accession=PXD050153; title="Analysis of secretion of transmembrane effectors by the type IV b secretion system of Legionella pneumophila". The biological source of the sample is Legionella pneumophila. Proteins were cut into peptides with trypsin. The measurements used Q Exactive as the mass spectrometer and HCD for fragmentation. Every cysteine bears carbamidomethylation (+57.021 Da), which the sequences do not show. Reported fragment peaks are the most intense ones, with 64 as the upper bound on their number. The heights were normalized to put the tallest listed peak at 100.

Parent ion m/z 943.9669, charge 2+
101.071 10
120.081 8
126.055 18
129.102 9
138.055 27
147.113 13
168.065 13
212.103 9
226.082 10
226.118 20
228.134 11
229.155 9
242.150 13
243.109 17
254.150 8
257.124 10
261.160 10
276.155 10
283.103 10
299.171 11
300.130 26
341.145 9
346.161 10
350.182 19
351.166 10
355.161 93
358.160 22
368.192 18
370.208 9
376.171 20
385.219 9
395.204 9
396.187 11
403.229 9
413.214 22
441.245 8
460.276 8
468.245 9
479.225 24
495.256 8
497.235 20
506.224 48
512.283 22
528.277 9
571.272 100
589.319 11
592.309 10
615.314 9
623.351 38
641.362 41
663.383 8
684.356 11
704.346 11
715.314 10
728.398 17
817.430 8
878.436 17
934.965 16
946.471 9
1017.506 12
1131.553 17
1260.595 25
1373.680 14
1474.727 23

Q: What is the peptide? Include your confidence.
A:
* QNGITIENAEIDEAIEK | confident, 99%

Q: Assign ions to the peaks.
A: a1 = 101.071; y1-18 = 129.102; y1 = 147.113; b2-17 = 226.082; b2 = 243.109; y2 = 276.155; b3-17 = 283.103; b3 = 300.130; internal EID = 358.160; a4 = 385.219; b4-18 = 395.204; b4-17 = 396.187; b4 = 413.214; y4 = 460.276; b5-17 = 497.235; y5 = 589.319; y6 = 704.346; y7 = 817.430; precursor-18(2+) = 934.965; y8 = 946.471; y9 = 1017.506; y10 = 1131.553; y11 = 1260.595; y12 = 1373.680; y13 = 1474.727

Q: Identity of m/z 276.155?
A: m/z 276.155 represents y2, namely the last 2 residues (EK), charge 1+.

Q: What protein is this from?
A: Chaperone SurA (surA, Q5ZYR3), residues 85 to 101.